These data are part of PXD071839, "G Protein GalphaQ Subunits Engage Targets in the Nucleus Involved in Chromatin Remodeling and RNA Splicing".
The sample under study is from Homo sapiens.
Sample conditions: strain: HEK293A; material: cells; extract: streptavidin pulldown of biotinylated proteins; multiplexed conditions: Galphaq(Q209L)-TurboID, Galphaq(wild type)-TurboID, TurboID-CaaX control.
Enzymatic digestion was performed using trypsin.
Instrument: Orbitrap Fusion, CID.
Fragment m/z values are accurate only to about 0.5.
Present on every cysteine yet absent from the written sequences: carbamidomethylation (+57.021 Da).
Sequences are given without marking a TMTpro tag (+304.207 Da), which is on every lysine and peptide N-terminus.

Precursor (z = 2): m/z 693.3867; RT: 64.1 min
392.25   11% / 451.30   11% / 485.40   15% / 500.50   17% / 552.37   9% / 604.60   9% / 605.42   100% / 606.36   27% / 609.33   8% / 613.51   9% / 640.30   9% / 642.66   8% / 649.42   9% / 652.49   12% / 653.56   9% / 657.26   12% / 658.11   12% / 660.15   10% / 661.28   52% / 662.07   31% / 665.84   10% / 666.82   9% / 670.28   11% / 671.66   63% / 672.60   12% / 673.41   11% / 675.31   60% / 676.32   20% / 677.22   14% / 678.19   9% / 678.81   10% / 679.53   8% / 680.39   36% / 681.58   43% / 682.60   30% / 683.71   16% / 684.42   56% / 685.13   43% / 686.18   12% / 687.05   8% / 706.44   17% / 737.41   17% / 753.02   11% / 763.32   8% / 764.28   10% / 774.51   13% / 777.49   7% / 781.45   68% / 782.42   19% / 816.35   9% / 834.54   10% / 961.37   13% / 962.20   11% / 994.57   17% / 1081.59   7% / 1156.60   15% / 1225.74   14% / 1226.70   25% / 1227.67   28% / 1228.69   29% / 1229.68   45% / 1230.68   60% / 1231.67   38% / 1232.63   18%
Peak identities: 451.30 = y1+, 605.42 = y3+, 706.44 = y4+, 777.49 = y5+, 834.54 = y6+, 994.57 = y7+, 392.25 = b1+, 552.37 = b2+, 609.33 = b3+, 680.39 = b4+, 781.45 = b5+, 763.32 = b5-H2O+, 684.42 = precursor-H2O++, 606.36 = y3+ M+1, 782.42 = b5+ M+1
Peptide matches:
1. SCGATPGK, 0.99
Mods: only the fixed ones
Chemical formula: C46[13C]14H102N12[15N]4O18S
Theoretical neutral mass: 1384.7630 Da
Precursor error: -3.0 ppm
Intensity explained: 30%
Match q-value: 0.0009